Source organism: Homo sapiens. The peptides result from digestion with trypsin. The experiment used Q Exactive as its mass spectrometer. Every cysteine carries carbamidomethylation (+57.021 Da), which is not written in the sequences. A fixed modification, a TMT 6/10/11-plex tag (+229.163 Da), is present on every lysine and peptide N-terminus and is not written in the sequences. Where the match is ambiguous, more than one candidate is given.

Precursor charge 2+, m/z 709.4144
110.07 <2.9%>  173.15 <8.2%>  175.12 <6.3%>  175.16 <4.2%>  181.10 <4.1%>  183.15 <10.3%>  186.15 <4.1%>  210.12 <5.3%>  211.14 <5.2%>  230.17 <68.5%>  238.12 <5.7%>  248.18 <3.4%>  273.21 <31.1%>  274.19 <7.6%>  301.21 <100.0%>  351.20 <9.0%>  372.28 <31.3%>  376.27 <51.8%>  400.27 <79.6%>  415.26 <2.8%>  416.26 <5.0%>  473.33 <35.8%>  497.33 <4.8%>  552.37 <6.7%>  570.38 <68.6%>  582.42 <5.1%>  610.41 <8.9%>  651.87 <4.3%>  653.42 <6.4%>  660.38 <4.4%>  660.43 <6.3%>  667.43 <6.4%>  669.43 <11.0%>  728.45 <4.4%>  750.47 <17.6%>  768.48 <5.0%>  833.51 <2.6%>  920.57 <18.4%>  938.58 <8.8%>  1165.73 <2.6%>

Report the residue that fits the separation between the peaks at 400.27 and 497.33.
Difference 97.06, in line with proline (P) (residue mass 97.05).

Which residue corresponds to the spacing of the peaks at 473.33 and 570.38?
Gap of 97.05 observed, consistent with residue mass 97.05 for proline (P).

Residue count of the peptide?
Peptide length = 9 residues.

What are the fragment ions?
376.27: y1; 473.33: y2; 570.38: y3; 301.21: b1; 400.27: b2; 497.33: b3; 610.41: b4; 667.43: b5; 552.37: y3-H2O; 653.42: y4-H3PO4; 920.57: y7-H3PO4; 750.47: b6-H3PO4; 273.21: a1; 372.28: a2; 582.42: a4; 183.15: internal PI-CO; 211.14: internal PI; 230.17: tag ion

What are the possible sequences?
{"AVPIGT(+79.97)PPK": "99%"}